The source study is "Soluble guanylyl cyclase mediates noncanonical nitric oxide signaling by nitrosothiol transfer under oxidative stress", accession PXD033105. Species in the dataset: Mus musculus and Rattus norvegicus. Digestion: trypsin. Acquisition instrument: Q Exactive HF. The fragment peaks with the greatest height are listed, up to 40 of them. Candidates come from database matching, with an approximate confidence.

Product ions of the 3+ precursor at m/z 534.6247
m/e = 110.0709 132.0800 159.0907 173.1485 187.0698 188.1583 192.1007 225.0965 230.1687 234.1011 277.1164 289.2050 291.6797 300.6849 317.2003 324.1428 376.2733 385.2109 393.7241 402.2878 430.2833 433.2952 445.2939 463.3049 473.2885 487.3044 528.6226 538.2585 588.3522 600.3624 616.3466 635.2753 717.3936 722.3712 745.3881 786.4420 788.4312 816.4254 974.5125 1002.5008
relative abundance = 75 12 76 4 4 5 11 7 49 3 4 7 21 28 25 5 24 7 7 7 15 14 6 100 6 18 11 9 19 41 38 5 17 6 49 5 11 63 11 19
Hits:
#1 [TMT6plex]-SLGEEAWHSK[TMT6plex] (near certain, 99%)
Error: -5.8 ppm | Explained intensity: 91% | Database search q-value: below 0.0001 | Source protein: Neural cell adhesion molecule 1 (Ncam1, P13596) | Neutral mass: 1600.852 Da | Order taken from the database: none
Explained peaks:
110.0709,imm(H)
159.0907,imm(W)
187.0698,internal GE
225.0965,internal HS
230.1687,cleaved tag
289.2050,a1
291.6797,y3-H2O++
300.6849,y3++
317.2003,b1
324.1428,internal WH
376.2733,y1
385.2109,y4-NH3++
393.7241,y4++
402.2878,a2
430.2833,b2
445.2939,y2-H2O
463.3049,y2
487.3044,b3
528.6226,precursor-H2O+++
588.3522,a4
600.3624,y3
616.3466,b4
717.3936,a5
745.3881,b5
786.4420,y4
788.4312,a6
816.4254,b6
974.5125,a7
1002.5008,b7